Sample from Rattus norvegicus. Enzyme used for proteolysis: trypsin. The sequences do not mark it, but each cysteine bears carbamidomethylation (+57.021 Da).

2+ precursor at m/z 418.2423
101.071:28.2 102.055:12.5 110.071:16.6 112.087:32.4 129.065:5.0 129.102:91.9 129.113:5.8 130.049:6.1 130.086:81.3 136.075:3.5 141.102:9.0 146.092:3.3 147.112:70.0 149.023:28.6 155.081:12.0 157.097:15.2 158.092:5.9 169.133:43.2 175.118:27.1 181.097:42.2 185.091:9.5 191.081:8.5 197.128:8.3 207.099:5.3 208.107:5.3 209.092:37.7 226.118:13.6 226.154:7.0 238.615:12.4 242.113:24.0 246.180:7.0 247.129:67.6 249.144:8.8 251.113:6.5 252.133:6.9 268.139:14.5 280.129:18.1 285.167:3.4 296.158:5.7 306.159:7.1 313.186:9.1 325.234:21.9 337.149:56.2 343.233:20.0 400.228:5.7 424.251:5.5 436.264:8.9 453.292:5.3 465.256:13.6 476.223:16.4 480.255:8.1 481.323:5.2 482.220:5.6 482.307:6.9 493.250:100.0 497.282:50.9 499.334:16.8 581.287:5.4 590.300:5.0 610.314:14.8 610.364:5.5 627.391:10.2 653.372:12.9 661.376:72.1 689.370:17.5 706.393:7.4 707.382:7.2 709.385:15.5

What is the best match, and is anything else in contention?
[-17.0265]-QPQRPVK (prob. 99%)

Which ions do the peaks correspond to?
493.250 b4
129.102 y1-H2O
130.086 y1-NH3
661.376 a6
147.112 y1
247.129 b4²⁺
337.149 b3
169.133 int. PV-CO
181.097 a2
209.092 b2
112.087 immonium R-NH3
101.071 immonium Q
343.233 y3
689.370 b6
499.334 y4
476.223 b4-NH3
226.118 int. PQ
465.256 a4
238.615 b4-NH3²⁺
627.391 y5
191.081 b2-H2O
197.128 int. PV
246.180 y2
482.307 y4-NH3
129.113 immonium R
610.364 y5-NH3
481.323 y4-H2O
590.300 b5
285.167 int. QR

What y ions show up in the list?
y1, y2, y3, y4 and y5.

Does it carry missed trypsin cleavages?
None.